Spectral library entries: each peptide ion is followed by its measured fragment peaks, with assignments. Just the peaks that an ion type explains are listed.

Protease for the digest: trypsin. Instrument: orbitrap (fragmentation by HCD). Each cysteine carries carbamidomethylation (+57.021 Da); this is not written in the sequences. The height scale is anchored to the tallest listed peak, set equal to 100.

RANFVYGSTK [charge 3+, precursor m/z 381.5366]
120.081 / 100 immonium F
129.102 / 23 y1-H2O
130.086 / 17 y1-NH3
136.075 / 64 immonium Y
147.113 / 24 y1
221.091 / 11 YG internal
228.146 / 4 b2
230.150 / 4 y2-H2O
248.161 / 19 y2
314.191 / 8 a3
325.159 / 3 b3-NH3
335.192 / 10 y3
342.188 / 53 b3
392.212 / 28 y4
461.261 / 85 a4
472.230 / 4 b4-NH3
489.256 / 77 b4
537.262 / 4 y5-H2O
555.277 / 41 y5
560.328 / 12 a5
588.324 / 10 b5
P(correct): 99%

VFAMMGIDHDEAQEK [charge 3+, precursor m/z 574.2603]
120.081 / 100 immonium F
129.102 / 41 y1-H2O
130.086 / 16 y1-NH3
147.113 / 43 y1
175.090 / 12 AM-CO internal
203.086 / 12 AM internal
219.149 / 83 a2
247.142 / 34 b2
258.145 / 10 y2-H2O
276.157 / 16 y2
318.181 / 8 b3
391.147 / 8 AMMG internal
428.698 / 10 y7++
542.753 / 10 y9++
571.260 / 22 y10++
636.780 / 37 y11++
702.307 / 26 y12++
737.818 / 34 y13++
738.320 / 35 y13++ M+1
856.375 / 14 y7
971.406 / 28 y8
1141.515 / 26 y10
1272.547 / 11 y11
P(correct): 99%

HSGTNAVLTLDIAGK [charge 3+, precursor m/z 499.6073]
110.071 / 32 immonium H
129.102 / 34 y1-H2O
187.144 / 29 LT-CO internal
201.123 / 9 LD-CO internal
204.134 / 17 y2
215.139 / 13 LT internal
225.097 / 9 b2
229.117 / 12 LD internal
275.170 / 38 y3
330.165 / 12 TLD internal
388.254 / 16 y4
497.210 / 69 b5
503.278 / 12 y5
540.250 / 12 a6
550.229 / 10 b6-H2O
568.245 / 100 b6
616.361 / 29 y6
667.315 / 29 b7
717.412 / 33 y7
830.487 / 32 y8
P(correct): 99%

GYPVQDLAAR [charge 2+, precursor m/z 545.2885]
101.071 / 9 immonium Q
136.075 / 47 immonium Y
169.133 / 100 PV-CO internal
175.118 / 19 y1
193.096 / 62 a2
197.129 / 41 PV internal
221.093 / 8 b2
317.193 / 8 y3
430.277 / 24 y4
435.246 / 44 y8++
440.212 / 7 PVQD internal
673.362 / 81 y6
772.430 / 31 y7
869.485 / 43 y8
P(correct): 99%